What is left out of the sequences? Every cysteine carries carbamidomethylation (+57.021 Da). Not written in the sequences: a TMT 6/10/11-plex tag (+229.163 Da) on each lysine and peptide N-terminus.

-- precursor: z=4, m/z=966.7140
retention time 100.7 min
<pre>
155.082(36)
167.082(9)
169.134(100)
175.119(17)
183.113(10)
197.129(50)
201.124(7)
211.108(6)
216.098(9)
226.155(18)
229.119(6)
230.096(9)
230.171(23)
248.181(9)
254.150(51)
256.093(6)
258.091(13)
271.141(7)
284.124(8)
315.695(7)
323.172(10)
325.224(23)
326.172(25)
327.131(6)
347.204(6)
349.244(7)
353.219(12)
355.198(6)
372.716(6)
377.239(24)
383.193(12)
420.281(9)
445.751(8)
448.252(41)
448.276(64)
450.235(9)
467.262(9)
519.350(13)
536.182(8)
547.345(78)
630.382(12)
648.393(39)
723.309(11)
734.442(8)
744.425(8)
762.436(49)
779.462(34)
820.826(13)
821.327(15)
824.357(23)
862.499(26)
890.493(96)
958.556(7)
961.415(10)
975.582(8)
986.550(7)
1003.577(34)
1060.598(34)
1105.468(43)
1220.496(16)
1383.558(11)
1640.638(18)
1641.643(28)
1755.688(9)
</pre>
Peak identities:
ion	m/z
internal GP	155.082
internal PV-CO	169.134
y(1)	175.119
internal VT-H2O	183.113
internal PV	197.129
internal VT	201.124
internal VE-H2O	211.108
internal TN	216.098
internal VE	229.119
internal PC-CO	230.096
intact tag	230.171
internal GPV	254.150
internal PC	258.091
internal GVN	271.141
internal PVE	326.172
y(3)	347.204
a(1)	349.244
internal PVGV	353.219
internal SAPV	355.198
b(1)	377.239
internal GPVE	383.193
a(2)	420.281
y(4)	448.252
b(2)	448.276
internal PVGVN	467.262
a(3)	519.350
internal PCYD	536.182
b(3)	547.345
b(4)-H2O	630.382
b(4)	648.393
y(6)	723.309
a(5)	734.442
b(5)-H2O	744.425
b(5)	762.436
y(14)++	820.826
y(14)++ isotope	821.327
y(7)	824.357
a(6)	862.499
b(6)	890.493
y(8)	961.415
a(7)	975.582
b(7)-NH3	986.550
b(7)	1003.577
b(8)	1060.598
y(10)	1105.468
y(11)	1220.496
y(12)	1383.558
y(14)	1640.638
y(14) isotope	1641.643
Likeliest peptide: FAVTNQIGPVEVDSAPVGVNPCYDGSHTCDTTAR
Confidence: 0.99
Explained intensity: 87%
Neutral mass: 3862.827 Da
Residues the ladder does not order: P9-N20, P21-C22, G25-S26, C29-D30, T32-A33

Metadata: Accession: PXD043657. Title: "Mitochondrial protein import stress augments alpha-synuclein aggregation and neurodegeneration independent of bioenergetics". Species: Mus musculus. Recorded for this sample: material: spinal cord, Triton X-100 insoluble fraction; extract: 0.5% Triton X-100 insoluble fraction. Enzyme: trypsin. Mass spectrometer: Orbitrap Fusion Lumos.